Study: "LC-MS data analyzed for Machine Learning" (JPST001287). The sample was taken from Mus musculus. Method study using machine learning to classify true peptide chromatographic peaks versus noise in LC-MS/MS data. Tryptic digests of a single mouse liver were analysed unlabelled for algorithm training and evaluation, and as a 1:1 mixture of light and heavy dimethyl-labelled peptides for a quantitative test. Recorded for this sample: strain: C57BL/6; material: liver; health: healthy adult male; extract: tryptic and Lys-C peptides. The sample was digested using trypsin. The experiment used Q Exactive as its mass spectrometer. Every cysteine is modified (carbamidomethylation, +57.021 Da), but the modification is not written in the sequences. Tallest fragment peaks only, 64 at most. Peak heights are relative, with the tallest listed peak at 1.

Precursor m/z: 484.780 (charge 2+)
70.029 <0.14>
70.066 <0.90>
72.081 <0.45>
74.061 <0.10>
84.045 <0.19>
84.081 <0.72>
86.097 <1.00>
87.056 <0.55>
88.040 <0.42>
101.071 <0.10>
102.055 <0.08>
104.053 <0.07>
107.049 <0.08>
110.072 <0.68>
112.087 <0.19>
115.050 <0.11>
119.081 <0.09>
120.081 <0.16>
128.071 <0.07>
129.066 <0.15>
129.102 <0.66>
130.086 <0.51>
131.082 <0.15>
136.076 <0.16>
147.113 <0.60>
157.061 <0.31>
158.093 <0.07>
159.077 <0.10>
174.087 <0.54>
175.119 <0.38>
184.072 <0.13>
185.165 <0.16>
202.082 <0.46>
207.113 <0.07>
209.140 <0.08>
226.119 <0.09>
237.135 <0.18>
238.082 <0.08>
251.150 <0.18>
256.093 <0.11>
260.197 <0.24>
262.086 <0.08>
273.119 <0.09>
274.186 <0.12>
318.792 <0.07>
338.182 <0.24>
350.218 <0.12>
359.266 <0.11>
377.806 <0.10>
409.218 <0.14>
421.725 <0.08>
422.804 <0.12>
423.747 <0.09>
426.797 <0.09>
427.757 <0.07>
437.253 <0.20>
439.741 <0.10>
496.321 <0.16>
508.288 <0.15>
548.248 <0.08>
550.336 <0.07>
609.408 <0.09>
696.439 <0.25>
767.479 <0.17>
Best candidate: NSASLHVLK (prob. 0.99)
Mods: none | Formula: C42H73N13O13 | Monoisotopic mass: 967.5451 Da | Share of listed intensity explained: 63% | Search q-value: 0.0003 | Precursor neutral mass: 967.545 Da | Stretches of unproven order: none
Peak assignments: {"147.113": "y1+", "260.197": "y2+", "359.266": "y3+", "496.321": "y4+", "609.408": "y5+", "696.439": "y6+", "767.479": "y7+", "427.757": "y8++", "202.082": "b2+", "273.119": "b3+", "129.102": "y1-H2O+", "130.086": "y1-NH3+", "184.072": "b2-H2O+", "256.093": "b3-NH3+", "87.056": "a1+", "174.087": "a2+", "131.082": "int. SA-CO", "159.077": "int. SA", "209.140": "int. HV-CO", "237.135": "int. HV", "251.150": "int. LH", "338.182": "int. SLH", "350.218": "int. LHV", "409.218": "int. ASLH", "437.253": "int. SLHV", "72.081": "immonium V", "84.081": "immonium K-NH3", "86.097": "immonium L/I", "110.072": "immonium H"}